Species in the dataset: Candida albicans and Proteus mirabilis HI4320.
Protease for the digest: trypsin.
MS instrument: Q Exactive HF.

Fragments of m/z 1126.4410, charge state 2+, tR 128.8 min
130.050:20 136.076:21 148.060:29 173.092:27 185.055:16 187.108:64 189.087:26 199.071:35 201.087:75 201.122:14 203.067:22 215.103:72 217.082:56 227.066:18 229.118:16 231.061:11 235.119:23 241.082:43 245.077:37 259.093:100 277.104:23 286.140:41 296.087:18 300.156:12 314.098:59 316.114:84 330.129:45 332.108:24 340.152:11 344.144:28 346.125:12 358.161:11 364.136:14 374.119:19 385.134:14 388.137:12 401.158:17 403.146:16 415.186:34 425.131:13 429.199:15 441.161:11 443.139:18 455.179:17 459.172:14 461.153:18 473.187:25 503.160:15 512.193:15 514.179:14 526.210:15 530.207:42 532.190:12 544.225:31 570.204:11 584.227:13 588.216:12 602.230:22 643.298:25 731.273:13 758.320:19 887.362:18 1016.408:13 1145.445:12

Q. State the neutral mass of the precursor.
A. Applying (m/z − 1.00728) × 2 yields 2250.867 Da.

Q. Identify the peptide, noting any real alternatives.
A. DVAEDLDEEEVDDVAEDSEE
How sure: confident
Competing matches: none close

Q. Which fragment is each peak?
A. 130.050 (y1-H2O); 148.060 (y1); 187.108 (a2); 215.103 (b2); 259.093 (y2-H2O); 277.104 (y2); 286.140 (b3); 300.156 (internal-VAE); 314.098 (internal-EDS-H2O); 316.114 (internal-AED); 330.129 (internal-VDD); 332.108 (internal-EDS); 340.152 (internal-EDL-H2O); 344.144 (internal-DLD); 346.125 (y3-H2O); 358.161 (internal-EDL); 364.136 (y3); 374.119 (internal-DEE); 388.137 (internal-EEE); 403.146 (internal-AEDS); 415.186 (b4); 429.199 (internal-AEDL); 459.172 (internal-EVDD); 461.153 (y4-H2O); 473.187 (internal-EDLD); 503.160 (internal-DEEE); 512.193 (b5-H2O); 530.207 (b5); 643.298 (b6); 758.320 (b7); 887.362 (b8); 1016.408 (b9); 1145.445 (b10)